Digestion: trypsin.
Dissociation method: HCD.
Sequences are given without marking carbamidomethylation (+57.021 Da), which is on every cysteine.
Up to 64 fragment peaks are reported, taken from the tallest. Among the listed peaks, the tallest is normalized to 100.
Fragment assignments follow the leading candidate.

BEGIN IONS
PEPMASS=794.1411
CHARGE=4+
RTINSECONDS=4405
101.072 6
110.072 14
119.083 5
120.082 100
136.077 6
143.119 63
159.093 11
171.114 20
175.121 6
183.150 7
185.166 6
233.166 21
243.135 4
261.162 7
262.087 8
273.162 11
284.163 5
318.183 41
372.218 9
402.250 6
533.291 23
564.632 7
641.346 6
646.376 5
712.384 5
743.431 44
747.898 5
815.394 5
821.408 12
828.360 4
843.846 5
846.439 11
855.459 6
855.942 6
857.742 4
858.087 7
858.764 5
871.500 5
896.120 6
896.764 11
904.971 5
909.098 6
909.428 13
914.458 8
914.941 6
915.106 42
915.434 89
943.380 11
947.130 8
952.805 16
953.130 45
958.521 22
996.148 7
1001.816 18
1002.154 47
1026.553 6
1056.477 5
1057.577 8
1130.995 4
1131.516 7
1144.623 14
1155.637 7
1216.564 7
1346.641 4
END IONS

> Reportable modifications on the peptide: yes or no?
No, none.

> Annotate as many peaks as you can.
imm F = 120.082; y24 3+ isotope = 915.434; a2 = 143.119; y26 3+ isotope = 1002.154; y6 = 743.431; y24 3+ = 915.106; b3 = 318.183; y4 = 533.291; y8 = 958.521; int(IF-CO) = 233.166; b2 = 171.114; y26 3+ = 1001.816; y25 3+ = 952.805; imm H = 110.072; y10 = 1144.623; y15 2+ = 821.408; imm W = 159.093; y6 2+ = 372.218; y16 2+ = 914.458; int(IF) = 261.162; imm Q = 101.072; y3 = 402.250; y11 2+ = 641.346; y1 = 175.121; y5 = 646.376; y22 3+ = 857.742

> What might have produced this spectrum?
#1 GIFLGDQWRDSAWGTSDHSVSQPIMVQR (confidence 99%)

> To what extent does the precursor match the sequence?
The computed m/z is 794.1360; the error is therefore +6.4 ppm.

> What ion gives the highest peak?
Ion imm F is the peak at m/z 120.082: the immonium ion of phenylalanine.

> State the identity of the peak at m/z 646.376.
The peak at m/z 646.376 is the ion y5, which here means the last 5 residues (IMVQR), charge 1+.

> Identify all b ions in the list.
b2 and b3.